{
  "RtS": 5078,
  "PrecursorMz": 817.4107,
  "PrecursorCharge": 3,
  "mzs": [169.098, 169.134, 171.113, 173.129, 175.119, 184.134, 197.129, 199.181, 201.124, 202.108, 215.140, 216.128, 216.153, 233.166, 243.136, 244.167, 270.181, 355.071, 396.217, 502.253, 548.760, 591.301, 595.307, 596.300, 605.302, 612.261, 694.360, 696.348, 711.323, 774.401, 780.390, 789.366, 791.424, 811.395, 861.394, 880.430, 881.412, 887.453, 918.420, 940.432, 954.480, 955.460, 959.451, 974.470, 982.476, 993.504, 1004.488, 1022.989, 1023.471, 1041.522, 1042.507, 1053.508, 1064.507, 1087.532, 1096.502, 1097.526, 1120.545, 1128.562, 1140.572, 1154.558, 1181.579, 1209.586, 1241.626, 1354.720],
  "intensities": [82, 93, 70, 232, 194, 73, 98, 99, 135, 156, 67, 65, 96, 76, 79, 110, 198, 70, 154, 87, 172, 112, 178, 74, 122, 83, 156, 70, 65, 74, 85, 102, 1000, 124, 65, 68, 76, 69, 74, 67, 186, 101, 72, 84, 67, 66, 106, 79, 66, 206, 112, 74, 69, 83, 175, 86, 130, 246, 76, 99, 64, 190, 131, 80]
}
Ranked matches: {"LGVVEC[+71.0371]ASHELLSSYPVMFAAR": 0.65}
Precursor neutral mass: 2449.210 Da
Matched peaks:
y7 791.424
y10 1128.562
int(LS-CO) 173.129
y9 1041.522
b3 270.181
y1 175.119
b11 1209.586
y8 954.480
y5 595.307
b10 1096.502
b10^2 548.760
y7^2 396.217
int(LS) 201.124
y11 1241.626
b11^2 605.302
int(PV) 197.129
int(PV-CO) 169.134
y12 1354.720
int(EL) 243.136
y20^2 1140.572
y7-NH3 774.401
b11-H2O^2 596.300
b13-H2O^2 696.348
b2 171.113
int(EL-CO) 215.140

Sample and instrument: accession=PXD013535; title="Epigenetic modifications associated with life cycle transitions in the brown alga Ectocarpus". The biological material was derived from Ectocarpus siliculosus. The sample: strain: Ec32; material: histones from isolated nuclei; extract: acid-extracted histones, SDS-PAGE gel band, protease digest. The digestion used trypsin. Run on Q Exactive HF-X, fragmented with HCD.